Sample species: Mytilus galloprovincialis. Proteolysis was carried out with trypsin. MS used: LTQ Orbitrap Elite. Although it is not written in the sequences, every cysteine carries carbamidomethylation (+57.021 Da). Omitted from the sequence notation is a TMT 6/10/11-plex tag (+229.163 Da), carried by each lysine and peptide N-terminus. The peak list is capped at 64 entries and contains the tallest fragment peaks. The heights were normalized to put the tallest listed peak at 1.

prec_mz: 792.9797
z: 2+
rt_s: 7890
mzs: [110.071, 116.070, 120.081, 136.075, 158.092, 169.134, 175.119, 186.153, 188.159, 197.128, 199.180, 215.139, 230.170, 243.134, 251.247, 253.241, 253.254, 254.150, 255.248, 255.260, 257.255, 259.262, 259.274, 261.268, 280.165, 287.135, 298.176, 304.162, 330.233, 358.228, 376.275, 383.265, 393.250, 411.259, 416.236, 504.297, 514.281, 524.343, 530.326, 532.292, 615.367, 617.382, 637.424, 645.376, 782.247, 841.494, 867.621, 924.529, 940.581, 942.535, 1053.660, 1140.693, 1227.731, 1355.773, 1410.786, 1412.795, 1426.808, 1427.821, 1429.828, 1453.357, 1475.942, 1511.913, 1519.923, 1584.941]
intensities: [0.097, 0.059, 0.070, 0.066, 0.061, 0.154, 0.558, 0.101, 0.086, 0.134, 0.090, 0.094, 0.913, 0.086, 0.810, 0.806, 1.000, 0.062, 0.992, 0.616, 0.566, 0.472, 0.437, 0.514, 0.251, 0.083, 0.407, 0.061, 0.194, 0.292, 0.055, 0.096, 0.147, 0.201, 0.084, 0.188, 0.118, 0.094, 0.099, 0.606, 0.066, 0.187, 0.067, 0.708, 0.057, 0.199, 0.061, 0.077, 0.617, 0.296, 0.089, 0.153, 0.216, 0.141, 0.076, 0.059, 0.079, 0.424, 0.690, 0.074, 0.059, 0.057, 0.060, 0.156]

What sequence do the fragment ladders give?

The precursor m/z of 792.9797 at charge 2+ translates to a neutral mass of 1583.945 Da.

y series from the C-terminal end, starting value H2O + H+ (19.018):
y1 175.119: +156.101 = R
y2 304.162: +129.043 = E
y4 530.326: +226.164 = a mass that would fit L/I + L/I
y? 940.581: +410.255 = a stretch that the mass alone does not identify
y? 1053.660: +113.079 = L/I
y? 1140.693: +87.033 = S
y? 1227.731: +87.038 = S
Beyond the last y ion, up to the whole peptide (MH+): 357.22 = Q with the terminal +229.16

b ladder (N-terminus first), start = proton (1.007):
b1 358.228: +357.221 = Q with the terminal +229.16
b3 532.292: +174.064 = a mass that would fit S + S
b4 645.376: +113.084 = L/I
b6 841.494: +196.118 = possibly P + V (order not shown)
b7 942.535: +101.041 = T

b 942.535 plus y 530.326 differs from the neutral mass plus two protons by 113.10 = L/I

From these steps alone: QSSL{196.118}TL{226.164}ER. Each L may be isoleucine.

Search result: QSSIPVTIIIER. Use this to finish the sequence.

- PV: calculated 196.121, observed 196.118
- II: calculated 226.168, observed 226.164
Whole peptide: calculated 1583.945 Da, measured 1583.945.

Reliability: confident, 99%
What each peak is: 158.092 (y(1)-NH3); 175.119 (y(1)); 230.170 (intact tag); 280.165 (SIP-H2O internal); 287.135 (y(2)-NH3); 298.176 (SIP internal); 304.162 (y(2)); 330.233 (a(1)); 358.228 (b(1)); 411.259 (IPVT internal); 504.297 (a(3)); 514.281 (b(3)-H2O); 524.343 (PVTII internal); 530.326 (y(4)); 532.292 (b(3)); 617.382 (a(4)); 637.424 (PVTIII internal); 645.376 (b(4)); 841.494 (b(6)); 924.529 (b(7)-H2O); 940.581 (y(8)); 942.535 (b(7)); 1053.660 (y(9)); 1140.693 (y(10)); 1227.731 (y(11)); 1584.941 (precursor)